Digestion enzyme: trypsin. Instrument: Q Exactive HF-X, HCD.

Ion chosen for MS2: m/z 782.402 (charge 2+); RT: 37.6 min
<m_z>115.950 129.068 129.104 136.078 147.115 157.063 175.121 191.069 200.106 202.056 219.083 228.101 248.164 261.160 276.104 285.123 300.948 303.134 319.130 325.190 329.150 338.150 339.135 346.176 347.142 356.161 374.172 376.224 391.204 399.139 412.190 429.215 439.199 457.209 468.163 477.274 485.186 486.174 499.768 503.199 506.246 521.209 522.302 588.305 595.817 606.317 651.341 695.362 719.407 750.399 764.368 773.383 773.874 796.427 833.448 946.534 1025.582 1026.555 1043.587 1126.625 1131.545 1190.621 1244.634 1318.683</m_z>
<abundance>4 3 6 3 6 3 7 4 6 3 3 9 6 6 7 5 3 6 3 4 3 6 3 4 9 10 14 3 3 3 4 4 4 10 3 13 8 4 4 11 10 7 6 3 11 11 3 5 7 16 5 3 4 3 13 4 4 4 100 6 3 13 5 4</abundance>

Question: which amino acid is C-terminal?
K = lysine.

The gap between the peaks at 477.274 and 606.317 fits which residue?
The interval measures 129.043 and matches glutamate (E), residue mass 129.043.

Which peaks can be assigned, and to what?
ion	m/z
y1 +K	147.115
y2 +T	248.164
y3 +Q	376.224
y4 +T	477.274
y5 +E	606.317
y6 +I	719.407
y7 +N	833.448
y8 +L	946.534
y9 +P	1043.587
y9^2	522.302
y10 +M[Oxidation]	1190.621
y10^2	595.817
y12 +GA	1318.683
y13^2 +A	695.362
b4	303.134
b5 +A	374.172
b6 +M[Oxidation]	521.209
y1-18	129.104
y5-18	588.305
y9-18	1025.582
y9-17	1026.555
y10-64	1126.625
y11-17	1244.634
b2-18	157.063
b3-18	228.101
b4-18	285.123
b5-18	356.161
b6-64	457.209
b6-18	503.199
a5	346.176
p-64^2	750.399
AG internal	129.068
AGA internal	200.106
AM[Oxidation] internal	219.083
GAM[Oxidation] internal	276.104
PLN internal	325.190
AGAM[Oxidation] internal	347.142

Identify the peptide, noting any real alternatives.
SSAGAM[Oxidation]PLNIETQTK (confidence 0.99)

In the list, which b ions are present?
b4, b5 and b6.

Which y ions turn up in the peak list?
y1, y2, y3, y4, y5, y6, y7, y8, y9, y10, y12 and y13.

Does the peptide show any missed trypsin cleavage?
Missed cleavages: none.